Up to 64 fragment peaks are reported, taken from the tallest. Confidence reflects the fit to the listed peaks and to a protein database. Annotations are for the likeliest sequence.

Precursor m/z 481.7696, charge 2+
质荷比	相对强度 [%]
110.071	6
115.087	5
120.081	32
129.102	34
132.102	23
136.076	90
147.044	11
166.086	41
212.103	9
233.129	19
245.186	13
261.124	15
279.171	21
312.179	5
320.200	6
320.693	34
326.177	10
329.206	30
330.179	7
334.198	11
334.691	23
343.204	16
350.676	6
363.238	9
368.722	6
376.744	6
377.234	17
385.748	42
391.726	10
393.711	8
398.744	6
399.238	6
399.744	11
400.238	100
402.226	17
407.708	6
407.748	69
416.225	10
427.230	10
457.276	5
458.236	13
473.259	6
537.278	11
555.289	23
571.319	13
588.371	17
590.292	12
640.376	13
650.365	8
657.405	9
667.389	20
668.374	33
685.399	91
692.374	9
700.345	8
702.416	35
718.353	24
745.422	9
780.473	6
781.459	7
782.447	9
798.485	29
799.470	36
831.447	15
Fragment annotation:
132.102 y1
245.186 y2
588.371 y5
702.416 y6
799.470 y7
400.238 y7 2+
261.124 b2
590.292 b5
718.353 b6
416.225 b7 2+
781.459 y7-H2O
782.447 y7-NH3
391.726 y7-NH3 2+
700.345 b6-H2O
350.676 b6-H2O 2+
407.708 b7-NH3 2+
233.129 a2
473.259 precursor-NH3 2+
212.103 int. PN
330.179 int. NSK
427.230 int. PNSK
457.276 int. SKQL
458.236 int. NSKQ
555.289 int. PNSKQ
668.374 int. PNSKQL
136.076 immonium Y
Best match: YPNSKQLL
Estimated probability: 99%
Modified residues: none | Calculated monoisotopic mass: 961.5233 Da | Mass error: +1.4 ppm | Intensity explained: 43% | Backbone bonds with an ion: 6 of 7 | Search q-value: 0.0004 | Protein: Nucleolus and neural progenitor protein (NEPRO, Q6NW34) | Position in protein: 500-507 | Measured neutral mass: 961.525 Da | Order not fixed by the main ion series: S4-K5

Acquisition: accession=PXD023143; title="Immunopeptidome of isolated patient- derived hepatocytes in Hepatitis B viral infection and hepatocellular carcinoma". The sample under study is from Homo sapiens. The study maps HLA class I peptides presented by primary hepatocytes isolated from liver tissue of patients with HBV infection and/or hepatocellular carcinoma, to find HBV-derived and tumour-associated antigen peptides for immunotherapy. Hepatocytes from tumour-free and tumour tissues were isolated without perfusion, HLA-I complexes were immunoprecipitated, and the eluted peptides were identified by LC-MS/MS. Recorded for this sample: extract: HLA-I bound peptides (immunoprecipitation). The peptides were not produced by a protease digestion step. Mass spectrometer: Orbitrap Fusion Lumos. Fragmentation method: HCD.